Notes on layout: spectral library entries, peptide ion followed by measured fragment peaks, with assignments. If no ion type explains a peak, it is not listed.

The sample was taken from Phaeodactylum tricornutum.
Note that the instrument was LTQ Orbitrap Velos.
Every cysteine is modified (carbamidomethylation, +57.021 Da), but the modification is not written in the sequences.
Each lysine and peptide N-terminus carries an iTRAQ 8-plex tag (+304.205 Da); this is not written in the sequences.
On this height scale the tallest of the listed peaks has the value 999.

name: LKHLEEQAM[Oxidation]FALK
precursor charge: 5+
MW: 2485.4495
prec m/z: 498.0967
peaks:
282.702 / 29 y2++
305.215 / 22 intact tag
329.890 / 21 b3+++
367.579 / 20 b4+++
410.597 / 59 b5+++
425.800 / 52 b2++
451.315 / 388 y1+
453.611 / 144 b6+++
494.327 / 88 b3++
496.297 / 727 b7+++
519.976 / 999 b8+++
550.870 / 40 b4++
564.399 / 497 y2+
568.988 / 469 b9+++
615.394 / 41 b5++
635.437 / 43 y3+
679.914 / 78 b6++
743.943 / 116 b7++
779.462 / 185 b8++
852.978 / 115 b9++
$$$$
P(correct): 99%

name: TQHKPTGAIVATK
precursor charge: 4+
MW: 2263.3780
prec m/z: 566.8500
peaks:
110.071 / 116 imm. H
276.686 / 49 y2++
305.213 / 84 intact tag
327.167 / 113 int. PTGA
368.562 / 188 b4+++
434.595 / 46 b6+++
440.251 / 61 int. PTGAI
451.317 / 350 y1+
453.603 / 131 b7+++
477.283 / 999 b8+++
514.977 / 662 b9+++
534.316 / 74 b2+
548.000 / 288 b10+++
552.337 / 558 b4++
552.370 / 303 y2+
553.365 / 80 y2+ isotope
562.347 / 106 parent-H2O++++
562.596 / 74 parent-NH3++++
571.680 / 122 b11+++
581.358 / 45 y9++
605.393 / 54 y3-H2O+
623.402 / 487 y3+
715.420 / 370 b8++
722.470 / 212 y4+
771.963 / 387 b9++
821.494 / 144 b10++
835.558 / 50 y5+
1161.712 / 82 y9+
$$$$
P(correct): 99%

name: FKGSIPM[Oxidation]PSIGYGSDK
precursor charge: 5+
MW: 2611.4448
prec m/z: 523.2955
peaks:
136.076 / 694 imm. Y
157.097 / 151 int. PS-CO
167.081 / 61 int. PS-H2O
185.092 / 133 int. PS
193.097 / 146 int. GY-CO
221.092 / 86 int. GY
245.096 / 382 int. PM[Oxidation]
305.215 / 123 intact tag
346.697 / 77 y4-H2O++
355.198 / 77 int. GSIP
429.181 / 50 int. PM[Oxidation]PS
442.792 / 53 b2++
451.315 / 733 y1+
452.280 / 60 b1+
471.299 / 54 b3++
505.813 / 409 b4-H2O++
514.818 / 628 b4++
562.353 / 206 b5-H2O++
566.341 / 294 y2+
571.360 / 999 b5++
599.286 / 116 int. PM[Oxidation]PSIG
614.329 / 118 y9++
653.374 / 112 y3+
692.387 / 56 y4-H2O+
693.406 / 400 b7++
710.398 / 250 y4+
776.444 / 71 b9-H2O++
776.945 / 91 b9-NH3++
785.447 / 57 b9++
870.498 / 56 b11++
871.004 / 91 b11++ isotope
912.470 / 62 y6-H2O+
930.483 / 131 y6+
1141.720 / 73 b5+
$$$$
P(correct): 90%
Also possible: FKGSIP[Oxidation]MPSIGYGSDK (confidence 10%)